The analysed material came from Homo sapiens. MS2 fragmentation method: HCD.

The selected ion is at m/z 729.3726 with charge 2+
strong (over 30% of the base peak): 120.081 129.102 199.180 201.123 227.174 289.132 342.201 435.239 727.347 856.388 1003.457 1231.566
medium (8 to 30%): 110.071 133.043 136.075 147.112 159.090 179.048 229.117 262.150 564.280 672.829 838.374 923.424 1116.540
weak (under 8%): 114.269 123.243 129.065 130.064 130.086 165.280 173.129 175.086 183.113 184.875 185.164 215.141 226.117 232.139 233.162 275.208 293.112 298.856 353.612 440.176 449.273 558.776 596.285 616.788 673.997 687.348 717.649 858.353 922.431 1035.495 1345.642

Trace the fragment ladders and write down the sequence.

Charge 2+ and m/z 729.3726 put the neutral mass of the precursor at 1456.731 Da.

Starting from water plus a proton (19.018), the y series reads from the C-terminus:
y1 147.112: +128.094 = K
y2 275.208: +128.096 = K
y3 435.239: +160.031 = C(+57.02)
y4 564.280: +129.041 = E
y5 727.347: +163.067 = Y
y6 856.388: +129.041 = E
y7 1003.457: +147.069 = F
y8 1116.540: +113.083 = L/I
y9 1231.566: +115.026 = D
Remainder from the last y ion to MH+: 226.17 = a mass that would fit L/I + L/I

b series read N-terminus first; origin at a proton (1.007):
b2 227.174: +226.167 = a mass that would fit L/I + L/I
b3 342.201: +115.027 = D

The steps fix [gap 226.167]DLFEYEC[+57.0215]KK, where a mass stands for residues that they leave open. L = Leu or Ile.

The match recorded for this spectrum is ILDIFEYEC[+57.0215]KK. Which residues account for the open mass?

The gap of 226.167 is IL, calculated 226.168.
The whole peptide comes to 1456.727 Da, against 1456.731 measured.

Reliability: 99%
Fragment assignments: y1 147.112 | y2 275.208 | y3 435.239 | y4 564.280 | y5 727.347 | y6 856.388 | y7 1003.457 | y8 1116.540 | y8++ 558.776 | y9 1231.566 | y10++ 672.829 | b2 227.174 | b3 342.201 | y1-H2O 129.102 | y1-NH3 130.086 | y6-H2O 838.374 | a2 199.180 | LD-CO internal 201.123 | LD internal 229.117 | C[+57.0215]K internal 289.132 | EY internal 293.112 | immonium F 120.081 | immonium C(cam) 133.043 | immonium Y 136.075